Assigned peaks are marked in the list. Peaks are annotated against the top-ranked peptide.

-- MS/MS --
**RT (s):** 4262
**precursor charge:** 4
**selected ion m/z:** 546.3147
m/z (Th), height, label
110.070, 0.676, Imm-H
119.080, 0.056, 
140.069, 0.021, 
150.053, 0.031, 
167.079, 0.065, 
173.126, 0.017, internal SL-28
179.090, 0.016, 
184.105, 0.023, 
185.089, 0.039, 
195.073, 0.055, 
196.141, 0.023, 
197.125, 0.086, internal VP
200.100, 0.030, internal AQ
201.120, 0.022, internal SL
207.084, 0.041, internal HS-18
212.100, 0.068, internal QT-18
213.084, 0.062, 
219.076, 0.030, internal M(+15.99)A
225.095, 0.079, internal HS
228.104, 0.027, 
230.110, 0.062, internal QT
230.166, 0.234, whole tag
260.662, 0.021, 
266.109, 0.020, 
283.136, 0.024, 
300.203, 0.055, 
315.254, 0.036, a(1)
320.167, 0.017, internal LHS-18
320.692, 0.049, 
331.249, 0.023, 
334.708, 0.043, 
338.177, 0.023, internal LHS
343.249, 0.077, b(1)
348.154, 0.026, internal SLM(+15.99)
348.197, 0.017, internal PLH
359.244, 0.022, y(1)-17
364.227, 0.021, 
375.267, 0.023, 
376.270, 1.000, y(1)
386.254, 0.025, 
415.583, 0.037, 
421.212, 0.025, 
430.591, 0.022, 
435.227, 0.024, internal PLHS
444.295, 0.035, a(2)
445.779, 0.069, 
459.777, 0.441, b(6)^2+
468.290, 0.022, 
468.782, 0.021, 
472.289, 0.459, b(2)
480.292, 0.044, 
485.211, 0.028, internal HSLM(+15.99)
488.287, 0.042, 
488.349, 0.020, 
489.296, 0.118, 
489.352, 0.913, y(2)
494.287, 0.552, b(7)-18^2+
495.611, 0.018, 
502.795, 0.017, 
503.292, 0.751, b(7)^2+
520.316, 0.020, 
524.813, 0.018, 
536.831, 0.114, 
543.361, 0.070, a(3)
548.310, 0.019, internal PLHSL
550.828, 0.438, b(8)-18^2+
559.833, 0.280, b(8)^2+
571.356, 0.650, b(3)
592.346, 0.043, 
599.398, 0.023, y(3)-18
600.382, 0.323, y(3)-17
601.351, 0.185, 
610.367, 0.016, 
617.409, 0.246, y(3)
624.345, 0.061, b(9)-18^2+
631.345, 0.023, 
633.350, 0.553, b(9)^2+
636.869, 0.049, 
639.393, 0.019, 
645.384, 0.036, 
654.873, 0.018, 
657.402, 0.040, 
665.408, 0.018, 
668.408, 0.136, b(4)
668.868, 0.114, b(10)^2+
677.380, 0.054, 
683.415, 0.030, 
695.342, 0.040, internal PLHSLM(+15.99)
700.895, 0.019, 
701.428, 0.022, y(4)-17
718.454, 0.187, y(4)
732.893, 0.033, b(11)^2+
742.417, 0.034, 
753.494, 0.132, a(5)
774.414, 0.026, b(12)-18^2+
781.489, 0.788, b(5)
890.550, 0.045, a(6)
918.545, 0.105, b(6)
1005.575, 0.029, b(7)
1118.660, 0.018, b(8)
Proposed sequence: (+229.16)-IEVPLHSLM(+15.99)AQTQLK(+229.16)
Confidence in the match: 99%
Could also be: nothing close
Modified residues: a TMT 6/10/11-plex tag on the N-terminus, oxidation on M9 and a TMT 6/10/11-plex tag on K15 | Formula: C92[13C]8H170N22[15N]2O27S | Monoisotopic mass: 2181.2597 Da | Precursor error: -13.7 ppm | Share of listed intensity explained: 84% | Cleavages seen: 14 of 14 | Protein: Heat shock protein 105 kDa (Hsph1, Q61699) | Position in protein: 317-331 | Species: Mus musculus | Stretches of unproven order: none

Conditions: The sample was taken from Mus musculus. Experimental condition: run type: fraction series; material: striatum; mixed conditions: vehicle + L-dopa and sitagliptin + L-dopa; fraction: fraction 03. The digestion used trypsin. MS/MS on Orbitrap Exploris 240, fragmentation by HCD.